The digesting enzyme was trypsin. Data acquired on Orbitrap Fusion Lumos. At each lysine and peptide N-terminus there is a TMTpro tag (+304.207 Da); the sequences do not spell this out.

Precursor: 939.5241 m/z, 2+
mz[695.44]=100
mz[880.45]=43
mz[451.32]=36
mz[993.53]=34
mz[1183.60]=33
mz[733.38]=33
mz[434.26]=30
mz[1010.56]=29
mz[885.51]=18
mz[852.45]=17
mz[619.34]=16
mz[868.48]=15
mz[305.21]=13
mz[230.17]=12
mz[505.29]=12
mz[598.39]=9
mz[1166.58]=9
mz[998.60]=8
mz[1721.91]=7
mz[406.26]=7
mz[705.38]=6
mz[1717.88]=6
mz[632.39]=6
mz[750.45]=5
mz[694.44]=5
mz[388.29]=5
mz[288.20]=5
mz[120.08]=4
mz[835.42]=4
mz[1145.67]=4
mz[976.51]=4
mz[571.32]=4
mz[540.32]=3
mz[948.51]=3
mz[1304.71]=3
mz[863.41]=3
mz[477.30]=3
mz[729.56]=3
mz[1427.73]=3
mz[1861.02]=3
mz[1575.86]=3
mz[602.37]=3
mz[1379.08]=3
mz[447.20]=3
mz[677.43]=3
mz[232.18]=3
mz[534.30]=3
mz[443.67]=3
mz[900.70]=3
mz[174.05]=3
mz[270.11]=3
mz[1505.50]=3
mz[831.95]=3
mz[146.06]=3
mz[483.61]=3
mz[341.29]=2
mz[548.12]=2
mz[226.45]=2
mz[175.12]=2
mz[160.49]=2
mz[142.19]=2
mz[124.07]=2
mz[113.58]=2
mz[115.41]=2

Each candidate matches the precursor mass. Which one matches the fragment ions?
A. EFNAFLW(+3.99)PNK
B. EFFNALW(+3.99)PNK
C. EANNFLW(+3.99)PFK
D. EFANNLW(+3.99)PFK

(C)

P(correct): 90%
Labelled peaks:
Imm-F	120.08
whole tag	305.21
a1	406.26
b1	434.26
ANNF internal	447.20
y1	451.32
a2	477.30
b2	505.29
y2	598.39
b3	619.34
y3	695.44
a4	705.38
b4	733.38
a5	852.45
b5-NH3	863.41
y4-NH3	868.48
b5	880.45
y4	885.51
b6-NH3	976.51
b6	993.53
y5	998.60
y6	1145.67
b7-NH3	1166.58
b7	1183.60
b9	1427.73